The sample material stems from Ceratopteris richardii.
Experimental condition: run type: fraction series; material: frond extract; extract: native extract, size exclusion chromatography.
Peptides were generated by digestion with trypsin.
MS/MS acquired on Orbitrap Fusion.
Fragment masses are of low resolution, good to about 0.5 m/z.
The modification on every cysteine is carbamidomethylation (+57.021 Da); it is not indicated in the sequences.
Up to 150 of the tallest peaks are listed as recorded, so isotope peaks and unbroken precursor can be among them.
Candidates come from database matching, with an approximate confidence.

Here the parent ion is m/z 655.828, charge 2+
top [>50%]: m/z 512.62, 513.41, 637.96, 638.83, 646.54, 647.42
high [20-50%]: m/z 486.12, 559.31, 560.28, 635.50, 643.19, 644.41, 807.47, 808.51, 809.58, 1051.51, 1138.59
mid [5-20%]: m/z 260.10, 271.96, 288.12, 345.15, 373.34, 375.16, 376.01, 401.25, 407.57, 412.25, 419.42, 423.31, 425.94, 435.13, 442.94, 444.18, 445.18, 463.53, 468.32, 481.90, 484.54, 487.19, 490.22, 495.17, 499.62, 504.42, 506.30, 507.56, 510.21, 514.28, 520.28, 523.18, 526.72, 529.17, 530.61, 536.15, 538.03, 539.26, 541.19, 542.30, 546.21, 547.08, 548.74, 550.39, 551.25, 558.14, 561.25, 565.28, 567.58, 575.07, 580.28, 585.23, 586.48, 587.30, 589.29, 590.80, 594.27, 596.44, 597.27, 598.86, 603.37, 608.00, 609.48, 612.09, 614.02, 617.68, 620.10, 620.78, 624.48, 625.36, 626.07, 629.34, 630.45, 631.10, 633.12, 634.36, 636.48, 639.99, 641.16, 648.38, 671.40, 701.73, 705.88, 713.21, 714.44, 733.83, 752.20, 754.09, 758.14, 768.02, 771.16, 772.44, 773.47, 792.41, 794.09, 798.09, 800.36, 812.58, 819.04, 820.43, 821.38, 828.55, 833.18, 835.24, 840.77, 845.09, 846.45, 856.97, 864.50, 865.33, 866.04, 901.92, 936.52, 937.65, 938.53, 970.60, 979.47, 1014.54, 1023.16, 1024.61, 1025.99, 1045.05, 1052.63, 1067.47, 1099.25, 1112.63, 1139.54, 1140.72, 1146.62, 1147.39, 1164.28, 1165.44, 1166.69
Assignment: ATDSEFTDAILK
Match confidence: 99%
Modified residues: none | Elemental formula: C57H91N13O22 | Calculated mass: 1309.6402 Da | Matched intensity: 22% | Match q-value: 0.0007 | Organism: Ceratopteris richardii | Measured neutral mass: 1309.641 Da | Residues whose order the peaks leave open: A1-T2, F6-T7, L11-K12
Ions assigned:
y3: 373.34
y4: 444.18
y5: 559.31
y7: 807.47
y8: 936.52
y9²⁺: 512.62
y10: 1138.59
b3: 288.12
b4: 375.16
b7: 752.20
b10: 1051.51
y5-NH3: 542.30
b5-H2O: 486.12
b11-H2O: 1146.62
a3 or y2: 260.10
precursor-H2O²⁺: 646.54
b5-H2O iso1: 487.19
y7 iso1: 808.51
b10 iso1: 1052.63
y10 iso1: 1139.54